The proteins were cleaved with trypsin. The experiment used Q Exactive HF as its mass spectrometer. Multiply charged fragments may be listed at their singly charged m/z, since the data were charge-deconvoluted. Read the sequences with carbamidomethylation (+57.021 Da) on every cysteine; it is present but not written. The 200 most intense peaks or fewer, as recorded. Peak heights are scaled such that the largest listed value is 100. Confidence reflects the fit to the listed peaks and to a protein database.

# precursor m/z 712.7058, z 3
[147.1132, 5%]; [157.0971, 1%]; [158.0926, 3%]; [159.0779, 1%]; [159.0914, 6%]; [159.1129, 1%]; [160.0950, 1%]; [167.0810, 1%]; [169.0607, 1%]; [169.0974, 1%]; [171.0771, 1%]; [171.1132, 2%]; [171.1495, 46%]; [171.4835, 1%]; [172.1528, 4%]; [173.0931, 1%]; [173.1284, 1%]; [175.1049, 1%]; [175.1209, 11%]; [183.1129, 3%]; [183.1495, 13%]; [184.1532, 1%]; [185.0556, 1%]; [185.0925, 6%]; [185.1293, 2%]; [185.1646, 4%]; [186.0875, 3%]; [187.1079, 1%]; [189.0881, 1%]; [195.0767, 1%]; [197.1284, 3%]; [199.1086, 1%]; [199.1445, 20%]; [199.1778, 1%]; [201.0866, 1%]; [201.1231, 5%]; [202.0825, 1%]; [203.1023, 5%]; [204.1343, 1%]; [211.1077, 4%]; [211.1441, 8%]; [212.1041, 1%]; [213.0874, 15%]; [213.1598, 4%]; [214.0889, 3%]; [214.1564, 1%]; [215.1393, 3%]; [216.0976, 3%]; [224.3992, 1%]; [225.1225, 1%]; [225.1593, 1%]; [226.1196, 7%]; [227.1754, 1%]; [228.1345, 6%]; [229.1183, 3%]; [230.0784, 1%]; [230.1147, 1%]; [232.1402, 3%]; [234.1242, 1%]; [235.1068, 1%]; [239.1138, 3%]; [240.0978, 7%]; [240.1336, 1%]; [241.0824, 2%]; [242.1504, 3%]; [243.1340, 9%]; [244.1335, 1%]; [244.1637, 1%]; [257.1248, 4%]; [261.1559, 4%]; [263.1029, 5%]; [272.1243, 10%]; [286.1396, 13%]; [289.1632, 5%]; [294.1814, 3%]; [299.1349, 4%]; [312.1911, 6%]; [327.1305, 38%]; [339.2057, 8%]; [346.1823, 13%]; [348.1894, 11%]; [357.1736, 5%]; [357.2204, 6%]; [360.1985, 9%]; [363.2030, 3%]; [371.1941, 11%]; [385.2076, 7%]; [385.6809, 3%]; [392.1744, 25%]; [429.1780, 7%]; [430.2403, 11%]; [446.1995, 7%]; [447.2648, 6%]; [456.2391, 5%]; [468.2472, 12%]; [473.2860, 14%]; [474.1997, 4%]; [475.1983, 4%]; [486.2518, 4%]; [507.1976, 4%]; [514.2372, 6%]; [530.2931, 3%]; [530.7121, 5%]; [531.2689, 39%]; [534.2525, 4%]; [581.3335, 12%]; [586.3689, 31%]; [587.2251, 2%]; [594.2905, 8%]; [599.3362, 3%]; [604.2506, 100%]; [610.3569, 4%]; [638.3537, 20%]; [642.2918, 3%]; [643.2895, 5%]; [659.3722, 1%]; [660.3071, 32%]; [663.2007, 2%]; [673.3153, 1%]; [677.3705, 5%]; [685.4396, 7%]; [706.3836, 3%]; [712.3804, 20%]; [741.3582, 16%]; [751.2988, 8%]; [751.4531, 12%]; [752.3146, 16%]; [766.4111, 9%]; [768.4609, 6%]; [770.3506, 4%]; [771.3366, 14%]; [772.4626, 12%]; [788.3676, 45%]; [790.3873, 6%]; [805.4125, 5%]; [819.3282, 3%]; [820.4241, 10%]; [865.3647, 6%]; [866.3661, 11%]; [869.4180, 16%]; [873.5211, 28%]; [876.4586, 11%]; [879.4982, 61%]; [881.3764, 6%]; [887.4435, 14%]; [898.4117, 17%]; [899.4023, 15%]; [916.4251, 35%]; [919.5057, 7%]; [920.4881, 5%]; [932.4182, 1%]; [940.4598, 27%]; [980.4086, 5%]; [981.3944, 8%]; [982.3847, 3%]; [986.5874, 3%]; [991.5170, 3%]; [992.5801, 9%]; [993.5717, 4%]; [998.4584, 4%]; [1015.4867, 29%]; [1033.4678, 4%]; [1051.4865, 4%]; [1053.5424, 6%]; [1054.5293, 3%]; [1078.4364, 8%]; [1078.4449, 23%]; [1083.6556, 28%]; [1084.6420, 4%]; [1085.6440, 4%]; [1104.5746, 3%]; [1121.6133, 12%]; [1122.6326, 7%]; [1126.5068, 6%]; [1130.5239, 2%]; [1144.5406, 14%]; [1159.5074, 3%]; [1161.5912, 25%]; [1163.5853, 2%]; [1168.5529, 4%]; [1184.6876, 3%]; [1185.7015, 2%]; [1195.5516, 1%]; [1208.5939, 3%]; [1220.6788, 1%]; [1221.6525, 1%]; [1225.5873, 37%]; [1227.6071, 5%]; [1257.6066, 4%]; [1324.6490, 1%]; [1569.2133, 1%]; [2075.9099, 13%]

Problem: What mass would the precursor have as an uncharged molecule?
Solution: Neutral mass: 2135.096 Da; formula: (m/z − 1.00728) × 3.

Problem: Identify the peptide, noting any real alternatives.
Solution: IPQLEGLQIEVQQEGQGNR
ID confidence: almost certain, 98%

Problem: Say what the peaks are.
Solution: 158.0926 y1-NH3; 175.1209 y1; 183.1495 a2; 184.1532 a2 isotope; 211.1441 b2; 289.1632 y2; 339.2057 b3; 346.1823 y3; 371.1941 internal QLE; 385.6809 y7-H2O++; 468.2472 internal PQLE; 514.2372 y5-NH3; 531.2689 y5; 581.3335 b5; 610.3569 a6; 638.3537 b6; 642.2918 y6-H2O; 643.2895 y6-NH3; 660.3071 y6; 770.3506 y7-H2O; 771.3366 y7-NH3; 788.3676 y7; 879.4982 b8; 898.4117 y8-H2O; 899.4023 y8-NH3; 916.4251 y8; 992.5801 b9; 998.4584 y9-NH3; 1015.4867 y9; 1121.6133 b10; 1144.5406 y10; 1220.6788 b11; 1257.6066 y11

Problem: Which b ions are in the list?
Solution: b2, b3, b5, b6, b8, b9, b10 and b11.

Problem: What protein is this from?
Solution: peptidylprolyl isomerase (SMACR_04446, A0A8S8ZUN0), residues 59 to 77.